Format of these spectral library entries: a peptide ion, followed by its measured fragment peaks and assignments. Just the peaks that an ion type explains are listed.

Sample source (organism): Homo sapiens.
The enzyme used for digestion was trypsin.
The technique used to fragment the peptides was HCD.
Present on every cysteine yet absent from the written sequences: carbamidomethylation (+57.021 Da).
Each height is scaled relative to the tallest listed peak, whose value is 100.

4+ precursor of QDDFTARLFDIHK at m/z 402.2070
(101.071,6) a(1)+;
(110.071,37) imm H;
(120.081,100) imm F;
(129.102,19) y(1)-H2O+;
(130.086,8) y(1)-NH3+;
(147.112,20) y(1)+;
(199.130,8) y(3)++;
(227.066,7) b(2)-NH3+;
(251.149,6) internal-IH;
(266.161,6) y(2)-H2O+;
(284.171,27) y(2)+;
(341.108,19) b(3)-H2O+;
(397.253,16) y(3)+;
(408.684,5) b(7)-H2O++;
(500.289,24) y(8)++;
(512.279,6) y(4)+;
(550.815,32) y(9)++;
(596.274,20) b(10)-H2O++
Probability: 0.99

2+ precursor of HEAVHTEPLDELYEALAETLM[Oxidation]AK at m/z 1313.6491
(110.073,8) imm H;
(239.116,3) a(2)+;
(267.111,13) b(2)+;
(301.189,6) y(3)-CH4SO+;
(320.137,13) b(3)-H2O+;
(338.148,20) b(3)+;
(365.189,13) y(3)+;
(409.223,11) a(4)+;
(414.273,6) y(4)-CH4SO+;
(437.218,32) b(4)+;
(478.270,6) y(4)+;
(515.320,12) y(5)-CH4SO+;
(574.277,27) b(5)+;
(579.322,15) y(5)+;
(629.789,7) b(11)++;
(644.362,5) y(6)-CH4SO+;
(657.318,10) b(6)-H2O+;
(675.325,15) b(6)+;
(686.331,5) b(12)++;
(708.366,9) y(6)+;
(715.401,7) y(7)-CH4SO+;
(767.861,6) b(13)++;
(776.370,3) a(7)+;
(779.396,10) y(7)+;
(786.360,18) b(7)-H2O+;
(804.369,52) b(7)+;
(832.388,15) b(14)++;
(867.912,22) b(15)++;
(892.479,7) y(8)+;
(899.523,3) y(9)-CH4SO+;
(924.452,18) b(16)++;
(959.974,14) b(17)++;
(963.521,8) y(9)+;
(1014.503,5) b(9)+;
(1024.492,9) b(18)++;
(1066.020,14) b(19)-H2O++;
(1075.013,5) b(19)++;
(1075.510,9) b(19)++ isotope;
(1095.531,7) y(19)++;
(1122.547,6) b(20)-H2O++;
(1129.534,19) b(10)+;
(1180.594,10) y(21)++;
(1205.075,9) b(21)++;
(1240.579,6) b(22)++;
(1255.635,5) y(11)+;
(1258.575,8) b(11)+;
(1281.655,100) precursor-CH4SO++;
(1304.647,34) precursor-H2O++;
(1371.640,6) b(12)+;
(1497.753,8) y(13)+;
(1663.774,7) b(14)+;
(1758.923,7) y(16)-CH4SO+;
(1822.903,7) y(16)+
Probability: 0.99